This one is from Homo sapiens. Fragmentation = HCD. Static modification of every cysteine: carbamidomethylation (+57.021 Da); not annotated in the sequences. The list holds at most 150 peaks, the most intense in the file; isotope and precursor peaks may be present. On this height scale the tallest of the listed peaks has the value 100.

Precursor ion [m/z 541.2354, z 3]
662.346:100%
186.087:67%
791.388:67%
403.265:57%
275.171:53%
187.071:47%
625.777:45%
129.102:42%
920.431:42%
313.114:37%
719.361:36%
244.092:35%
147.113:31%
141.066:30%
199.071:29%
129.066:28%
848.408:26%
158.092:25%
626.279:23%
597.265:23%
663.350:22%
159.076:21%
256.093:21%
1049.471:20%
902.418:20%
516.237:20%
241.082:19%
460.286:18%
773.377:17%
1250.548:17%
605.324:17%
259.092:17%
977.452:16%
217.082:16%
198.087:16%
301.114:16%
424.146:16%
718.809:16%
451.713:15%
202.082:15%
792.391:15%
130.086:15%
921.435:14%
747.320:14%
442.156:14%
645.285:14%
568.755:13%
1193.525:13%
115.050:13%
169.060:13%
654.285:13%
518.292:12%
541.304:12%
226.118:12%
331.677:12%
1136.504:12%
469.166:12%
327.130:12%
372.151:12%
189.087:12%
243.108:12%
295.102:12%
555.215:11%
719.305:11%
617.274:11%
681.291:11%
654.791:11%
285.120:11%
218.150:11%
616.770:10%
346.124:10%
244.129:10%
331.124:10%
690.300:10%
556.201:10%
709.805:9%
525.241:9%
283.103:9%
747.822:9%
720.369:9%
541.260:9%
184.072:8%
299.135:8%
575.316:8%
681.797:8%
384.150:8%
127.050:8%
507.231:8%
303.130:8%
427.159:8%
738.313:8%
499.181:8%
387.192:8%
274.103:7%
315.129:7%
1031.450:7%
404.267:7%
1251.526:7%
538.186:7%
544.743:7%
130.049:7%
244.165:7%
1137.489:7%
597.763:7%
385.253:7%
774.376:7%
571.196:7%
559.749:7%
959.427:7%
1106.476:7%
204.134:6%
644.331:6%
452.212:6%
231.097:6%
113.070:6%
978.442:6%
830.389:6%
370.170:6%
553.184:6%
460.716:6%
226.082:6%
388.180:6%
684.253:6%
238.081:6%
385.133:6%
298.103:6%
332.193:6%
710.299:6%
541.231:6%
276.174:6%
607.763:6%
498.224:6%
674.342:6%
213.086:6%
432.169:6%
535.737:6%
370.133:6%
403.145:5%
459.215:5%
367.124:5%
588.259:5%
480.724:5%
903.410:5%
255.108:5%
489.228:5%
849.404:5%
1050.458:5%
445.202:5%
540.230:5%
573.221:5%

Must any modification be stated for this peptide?
No modifications to list.

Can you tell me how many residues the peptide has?
Residues: 18.

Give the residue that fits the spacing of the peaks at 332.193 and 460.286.
The match is lysine (K): gap 128.093, residue mass 128.095.

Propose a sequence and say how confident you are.
  AGGEGGSEEEGSDKGAKG - 99%

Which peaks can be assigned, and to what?
129.066,b2
158.092,a3
184.072,internal GGS-H2O
186.087,b3
202.082,internal GGS
204.134,y2
226.082,internal GGE-H2O
244.092,internal GGE
256.093,internal GSE-H2O
274.103,internal GSE
275.171,y3
276.174,y3 M+1
301.114,internal GGEG
315.129,b4
331.124,internal EGGS
331.677,y7^2
332.193,y4
346.124,internal SEE
372.151,b5
385.253,internal KGAK
388.180,internal GSDK
403.145,internal GSEE
460.286,y5
489.228,y10^2
541.231,precursor^3
544.743,y11-H2O^2
575.316,y6
588.259,y12-H2O^2
597.265,y12^2
597.763,y12^2 M+1
616.770,y13-H2O^2
617.274,y13-H2O^2 M+1
625.777,y13^2
626.279,y13^2 M+1
644.331,y7-H2O
645.285,y14-H2O^2
654.285,y14^2
654.791,y14^2 M+1
662.346,y7
663.350,y7 M+1
709.805,y15-H2O^2
718.809,y15^2
719.305,y15^2 M+1
719.361,y8
720.369,y8 M+1
738.313,y16-H2O^2
747.320,y16^2
747.822,y16^2 M+1
848.408,y9
977.452,y10
1193.525,y12
1250.548,y13

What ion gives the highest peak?
m/z 662.346 is assigned as y7, that is, the last 7 residues (SDKGAKG), charge 1+.

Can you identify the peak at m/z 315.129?
At m/z 315.129 the ion is b4, which denotes the first 4 residues (AGGE), charge 1+.

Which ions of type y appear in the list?
y2, y3, y4, y5, y6, y7, y8, y9, y10, y12, y13, y14, y15 and y16.

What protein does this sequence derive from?
Neurofilament medium polypeptide (NEFM, P07197), residues 777 to 794.